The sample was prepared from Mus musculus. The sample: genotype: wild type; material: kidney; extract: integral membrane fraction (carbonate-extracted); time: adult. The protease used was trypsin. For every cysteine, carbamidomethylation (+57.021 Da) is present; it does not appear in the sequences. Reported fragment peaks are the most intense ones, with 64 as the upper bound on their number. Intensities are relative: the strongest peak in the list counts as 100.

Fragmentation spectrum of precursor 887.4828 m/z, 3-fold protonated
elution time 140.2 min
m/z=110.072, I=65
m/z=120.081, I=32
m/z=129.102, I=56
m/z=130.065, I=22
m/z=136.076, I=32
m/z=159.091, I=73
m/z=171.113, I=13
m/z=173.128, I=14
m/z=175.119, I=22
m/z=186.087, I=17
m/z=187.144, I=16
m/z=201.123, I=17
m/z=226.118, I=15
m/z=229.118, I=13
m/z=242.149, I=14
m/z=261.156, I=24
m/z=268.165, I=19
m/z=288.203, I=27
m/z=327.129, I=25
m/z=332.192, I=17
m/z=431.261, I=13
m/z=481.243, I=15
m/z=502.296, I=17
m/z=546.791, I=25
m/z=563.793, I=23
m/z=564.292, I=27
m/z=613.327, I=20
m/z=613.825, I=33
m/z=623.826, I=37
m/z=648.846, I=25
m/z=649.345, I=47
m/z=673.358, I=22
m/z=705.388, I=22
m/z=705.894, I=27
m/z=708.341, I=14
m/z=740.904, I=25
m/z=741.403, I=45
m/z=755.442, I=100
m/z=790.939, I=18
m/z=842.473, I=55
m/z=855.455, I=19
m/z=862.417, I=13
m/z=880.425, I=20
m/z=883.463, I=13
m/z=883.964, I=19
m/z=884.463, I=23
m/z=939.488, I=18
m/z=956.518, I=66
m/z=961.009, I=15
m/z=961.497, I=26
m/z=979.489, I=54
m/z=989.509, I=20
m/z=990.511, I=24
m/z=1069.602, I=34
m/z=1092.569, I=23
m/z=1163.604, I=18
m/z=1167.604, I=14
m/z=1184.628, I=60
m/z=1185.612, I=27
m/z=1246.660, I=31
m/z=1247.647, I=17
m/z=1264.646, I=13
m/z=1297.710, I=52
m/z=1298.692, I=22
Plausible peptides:
1. KLDAM(+15.99)GFTVLATVLDLNSPGALELR: 99%
Modified residues: oxidation on M5
Chemical formula: C118H198N30O37S
Monoisotopic mass: 2659.4255 Da
Mass error: +0.4 ppm
Matched intensity: 49%
Backbone bonds with an ion: 13 of 24
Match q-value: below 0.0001
Taxon: Mus musculus
Observed mass: 2659.427 Da
Residues whose order the peaks leave open: K1-T8, P19-E23
Peak identities: immonium F (120.081), int. TV-CO (173.128), y1 (175.119), int. TV (201.123), int. PGA (226.118), int. LD (229.118), int. GAL (242.149), y2 (288.203), b9-H2O++ (481.243), b10++ (546.791), b12-H2O++ (623.826), b13-H2O++ (673.358), y14-NH3++ (740.904), y7 (755.442), y8 (842.473), b8-H2O (862.417), b8 (880.425), y9-NH3 (939.488), y9 (956.518), b9 (979.489), y10 (1069.602), b10 (1092.569), b11 (1163.604), y11-NH3 (1167.604), y11 (1184.628), b12-H2O (1246.660), b12-NH3 (1247.647), b12 (1264.646), y12 (1297.710)